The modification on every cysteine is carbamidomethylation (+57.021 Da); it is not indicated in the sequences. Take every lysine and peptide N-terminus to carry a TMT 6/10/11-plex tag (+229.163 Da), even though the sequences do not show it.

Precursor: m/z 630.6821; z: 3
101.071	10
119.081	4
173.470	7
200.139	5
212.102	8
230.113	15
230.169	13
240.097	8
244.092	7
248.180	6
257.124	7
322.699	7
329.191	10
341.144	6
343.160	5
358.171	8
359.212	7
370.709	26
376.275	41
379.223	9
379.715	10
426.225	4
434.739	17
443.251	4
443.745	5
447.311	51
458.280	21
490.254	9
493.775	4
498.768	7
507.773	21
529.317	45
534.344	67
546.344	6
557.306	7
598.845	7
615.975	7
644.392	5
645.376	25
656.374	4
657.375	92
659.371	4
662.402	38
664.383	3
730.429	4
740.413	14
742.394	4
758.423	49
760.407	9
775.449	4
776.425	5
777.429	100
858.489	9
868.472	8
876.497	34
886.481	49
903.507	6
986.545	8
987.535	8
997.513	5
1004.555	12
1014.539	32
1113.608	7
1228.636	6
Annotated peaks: 777.429 -> y5 | 657.375 -> b4 | 534.344 -> y3 | 447.311 -> y2 | 886.481 -> b6 | 758.423 -> b5 | 529.317 -> b3 | 376.275 -> y1 | 662.402 -> y4 | 876.497 -> y6 | 1014.539 -> b7 | 645.376 -> y4-NH3 | 458.280 -> b2 | 230.113 -> internal QT | 740.413 -> b5-H2O | 230.169 -> tag ion | 1004.555 -> y7 | 101.071 -> Q immonium | 760.407 -> y5-NH3 | 858.489 -> y6-H2O | 868.472 -> b6-H2O | 212.102 -> internal QT-H2O | 358.171 -> internal QTQ | 987.535 -> y7-NH3 | 986.545 -> y7-H2O | 257.124 -> internal QQ | 359.212 -> b1 | 244.092 -> internal DQ | 1113.608 -> b8 | 322.699 -> y4-H2O++ | 1228.636 -> b9 | 997.513 -> b7-NH3 | 343.160 -> internal QVD | 644.392 -> y4-H2O | 730.429 -> a5 | 493.775 -> y7-H2O++
Top hit: EVAQTQQVDQSAK, probability 99%
Formula: C74[13C]8H138N20[15N]2O28
Mass error: -0.8 ppm
Share of listed intensity explained: 80%
Backbone bonds with an ion: 12 of 12
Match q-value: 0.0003
From protein: Replication factor C subunit 5 (CTHT_0013780, G0S1J1)
Order not shown by the fragments: none

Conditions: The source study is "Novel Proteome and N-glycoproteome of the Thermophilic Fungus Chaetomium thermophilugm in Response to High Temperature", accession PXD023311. The sample was taken from Thermochaetoides thermophila. Sample conditions: strain: CGMCC 3.17990; material: mycelium; medium: CCM medium; time: 3 days growth; temperature: 30, 50 and 55 °C mixed in one TMT set; fraction: 7. Peptides were generated by digestion with trypsin. Instrument: Q Exactive Plus (fragmentation by HCD).